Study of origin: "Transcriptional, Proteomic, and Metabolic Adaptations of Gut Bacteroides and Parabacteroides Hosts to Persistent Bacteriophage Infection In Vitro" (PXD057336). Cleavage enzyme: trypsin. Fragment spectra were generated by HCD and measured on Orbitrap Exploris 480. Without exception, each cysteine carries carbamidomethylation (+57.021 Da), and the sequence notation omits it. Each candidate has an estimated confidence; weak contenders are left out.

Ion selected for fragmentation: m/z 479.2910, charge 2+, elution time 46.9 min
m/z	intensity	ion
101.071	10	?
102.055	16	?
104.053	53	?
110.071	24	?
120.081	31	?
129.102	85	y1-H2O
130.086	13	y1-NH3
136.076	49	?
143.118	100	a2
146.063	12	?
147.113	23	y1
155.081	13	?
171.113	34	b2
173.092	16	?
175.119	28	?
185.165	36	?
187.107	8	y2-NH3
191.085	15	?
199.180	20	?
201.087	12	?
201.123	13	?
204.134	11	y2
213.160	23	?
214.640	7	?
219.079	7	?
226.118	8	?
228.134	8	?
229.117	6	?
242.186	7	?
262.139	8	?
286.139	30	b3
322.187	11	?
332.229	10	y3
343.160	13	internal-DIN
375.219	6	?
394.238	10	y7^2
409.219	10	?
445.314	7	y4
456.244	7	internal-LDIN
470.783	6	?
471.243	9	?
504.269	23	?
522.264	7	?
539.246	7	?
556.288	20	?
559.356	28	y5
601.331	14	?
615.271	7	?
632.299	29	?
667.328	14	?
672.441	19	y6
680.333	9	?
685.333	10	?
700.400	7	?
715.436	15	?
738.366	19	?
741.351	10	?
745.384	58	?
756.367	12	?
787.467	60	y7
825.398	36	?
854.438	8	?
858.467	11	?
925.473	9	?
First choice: GLDINLKGK
Probability correct: 99%
Also possible: nothing close
Theoretical neutral mass: 956.5655 Da; Matched intensity: 37%; Cleavages seen: 7 of 8; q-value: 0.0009; Measured neutral mass: 956.567 Da; Order taken from the database: G1-L2
Probable second peptide in the scan: MSAYELDK [z=2] - b2 219.079, y2 262.139, y4 504.269, y5 667.328, y6 738.366, y7 825.398